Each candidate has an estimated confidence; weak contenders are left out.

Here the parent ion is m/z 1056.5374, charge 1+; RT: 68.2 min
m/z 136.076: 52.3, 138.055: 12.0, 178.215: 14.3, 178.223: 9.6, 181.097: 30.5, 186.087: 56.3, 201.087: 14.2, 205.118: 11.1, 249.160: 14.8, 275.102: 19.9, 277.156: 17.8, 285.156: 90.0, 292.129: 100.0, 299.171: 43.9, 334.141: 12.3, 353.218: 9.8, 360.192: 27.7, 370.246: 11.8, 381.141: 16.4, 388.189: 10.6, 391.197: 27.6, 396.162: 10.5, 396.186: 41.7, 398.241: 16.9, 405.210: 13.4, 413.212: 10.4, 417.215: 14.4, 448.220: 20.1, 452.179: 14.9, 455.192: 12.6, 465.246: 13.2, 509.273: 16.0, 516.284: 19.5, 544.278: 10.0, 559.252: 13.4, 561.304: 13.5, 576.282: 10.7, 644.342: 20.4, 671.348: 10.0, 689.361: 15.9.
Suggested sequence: YQVGQLYSV, probability 99%
PTMs: none
Error: +1.3 ppm
Matched intensity: 48%
Backbone bonds with an ion: 6 of 8
Precursor neutral mass: 1055.530 Da
Order not shown by the fragments: Y1-Q2, S8-V9
Assigned peaks: 136.076 imm Y, 205.118 y2, 285.156 internal-QVG, 292.129 b2, 299.171 internal-GQL, 391.197 b3, 398.241 internal-VGQL, 405.210 internal-QLY, 413.212 internal-QVGQ, 448.220 b4, 559.252 b5-NH3, 576.282 b5, 671.348 b6-H2O, 689.361 b6

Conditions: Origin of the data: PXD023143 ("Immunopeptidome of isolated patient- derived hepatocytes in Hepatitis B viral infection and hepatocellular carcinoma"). Material from Homo sapiens was analysed. Experimental condition: extract: HLA-I bound peptides (immunoprecipitation). The experiment did not involve protease digestion of the sample. Tandem mass spectra were obtained on Orbitrap Fusion Lumos by means of HCD fragmentation.